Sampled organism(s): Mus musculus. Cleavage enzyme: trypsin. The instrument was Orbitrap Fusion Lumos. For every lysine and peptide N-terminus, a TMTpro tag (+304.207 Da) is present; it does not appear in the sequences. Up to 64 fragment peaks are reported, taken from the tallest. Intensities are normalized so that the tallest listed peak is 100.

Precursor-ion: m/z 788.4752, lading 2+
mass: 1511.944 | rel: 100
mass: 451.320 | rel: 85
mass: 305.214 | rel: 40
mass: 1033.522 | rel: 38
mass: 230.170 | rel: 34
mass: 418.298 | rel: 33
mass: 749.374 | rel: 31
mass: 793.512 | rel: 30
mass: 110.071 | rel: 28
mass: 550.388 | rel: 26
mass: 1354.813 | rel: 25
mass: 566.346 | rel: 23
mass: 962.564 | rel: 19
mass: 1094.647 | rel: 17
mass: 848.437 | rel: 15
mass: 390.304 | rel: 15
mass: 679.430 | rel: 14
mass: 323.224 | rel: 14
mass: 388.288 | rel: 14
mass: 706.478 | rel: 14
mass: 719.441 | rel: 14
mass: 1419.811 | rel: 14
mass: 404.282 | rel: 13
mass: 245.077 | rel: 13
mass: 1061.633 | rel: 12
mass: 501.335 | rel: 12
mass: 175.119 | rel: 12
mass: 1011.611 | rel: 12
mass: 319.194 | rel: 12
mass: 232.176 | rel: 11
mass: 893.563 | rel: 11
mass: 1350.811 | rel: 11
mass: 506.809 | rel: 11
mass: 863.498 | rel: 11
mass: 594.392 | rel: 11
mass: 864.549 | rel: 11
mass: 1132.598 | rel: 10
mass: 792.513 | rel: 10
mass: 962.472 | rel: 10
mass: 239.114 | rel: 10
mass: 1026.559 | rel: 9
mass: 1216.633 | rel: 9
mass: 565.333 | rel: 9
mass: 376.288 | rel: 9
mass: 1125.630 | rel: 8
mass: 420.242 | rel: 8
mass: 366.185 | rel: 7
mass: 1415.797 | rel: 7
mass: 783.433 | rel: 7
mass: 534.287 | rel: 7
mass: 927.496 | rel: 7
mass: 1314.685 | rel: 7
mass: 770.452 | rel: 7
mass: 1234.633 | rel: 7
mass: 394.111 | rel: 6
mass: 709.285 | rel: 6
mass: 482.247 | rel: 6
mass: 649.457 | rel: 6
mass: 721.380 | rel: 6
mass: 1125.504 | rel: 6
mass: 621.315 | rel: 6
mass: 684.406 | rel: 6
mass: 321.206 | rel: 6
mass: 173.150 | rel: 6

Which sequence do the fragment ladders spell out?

The neutral mass is 1574.936 Da for the 2+ precursor at m/z 788.4752.

Starting from water plus a proton (19.018), the y series reads from the C-terminus:
y1 451.320: +432.302 = K(+304.21)
y2 550.388: +99.068 = V
y3 649.457: +99.069 = V
y4 706.478: +57.021 = G
y5 793.512: +87.034 = S
y6 864.549: +71.037 = A
y7 1011.611: +147.062 = F
From the last y ion to the whole peptide (MH+): 564.33 = a gap that fits L/I + M(+15.99), or P + Y, after taking off the terminal +304.21 (order open)

b-ion ladder, read starting at the N-terminus, from a single proton (1.007):
b1 418.298: +417.291 = L/I with the terminal +304.21
b2 565.333: +147.035 = M(+15.99)
b4 783.433: +218.100 = a gap that fits A + F (order open)
b6 927.496: +144.063 = a gap that fits G + S (order open)
b7 1026.559: +99.063 = V
b8 1125.630: +99.071 = V
End of the b ladder to MH+ - H2O: 432.30 = K(+304.21)

The matched peptide is LM(ox)FASGVVK, calculated mass 1574.935 Da. The ladders do not distinguish L from I.

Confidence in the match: 0.99
Marked peaks: 451.320: y1 +K, 550.388: y2 +V, 649.457: y3 +V, 706.478: y4 +G, 793.512: y5 +S, 864.549: y6 +A, 1011.611: y7 +F, 418.298: b1 +L, 565.333: b2 +M(ox), 783.433: b4 +FA, 927.496: b6 +SG, 1026.559: b7 +V, 1125.630: b8 +V, 1094.647: y8-CH4SO, 501.335: b2-CH4SO, 719.441: b4-CH4SO, 863.498: b6-CH4SO, 962.564: b7-CH4SO, 1061.633: b8-CH4SO, 390.304: a1, 684.406: a3, 305.214: intact tag